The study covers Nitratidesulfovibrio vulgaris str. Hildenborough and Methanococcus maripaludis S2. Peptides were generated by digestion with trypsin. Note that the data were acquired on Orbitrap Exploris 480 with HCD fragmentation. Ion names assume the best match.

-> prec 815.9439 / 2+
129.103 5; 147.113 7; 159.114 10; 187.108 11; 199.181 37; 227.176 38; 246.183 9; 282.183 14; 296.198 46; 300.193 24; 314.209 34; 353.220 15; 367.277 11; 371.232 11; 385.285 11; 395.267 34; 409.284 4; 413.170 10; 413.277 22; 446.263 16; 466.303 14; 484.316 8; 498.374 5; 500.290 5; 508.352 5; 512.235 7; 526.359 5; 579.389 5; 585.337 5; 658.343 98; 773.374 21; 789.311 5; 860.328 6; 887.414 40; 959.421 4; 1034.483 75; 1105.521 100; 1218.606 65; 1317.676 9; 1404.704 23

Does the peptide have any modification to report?
No, none.

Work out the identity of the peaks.
y1 +K 147.11; y2 +V 246.18; y4 +AE 446.26; y6 +PD 658.34; y7 +D 773.37; y8 +N 887.41; y9 +F 1034.48; y10 +A 1105.52; y11 +L 1218.61; y12 +V 1317.68; y13 +S 1404.70; b2 +LL 227.18; b3 +S 314.21; b4 +V 413.28; b5 +L 526.36; y1-H2O 129.10; b3-H2O 296.20; b4-H2O 395.27; b5-H2O 508.35; b6-H2O 579.39; a2 199.18; a4 385.29; internal-SV-CO 159.11; internal-SV 187.11; internal-LSV-H2O 282.18; internal-LSV 300.19; internal-SVLA 371.23; internal-PDAE 413.17; internal-PDAEV 512.24

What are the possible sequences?
LLSVLAFNDPDAEVK
ID confidence: confident, 99%
Lower-ranked matches: none found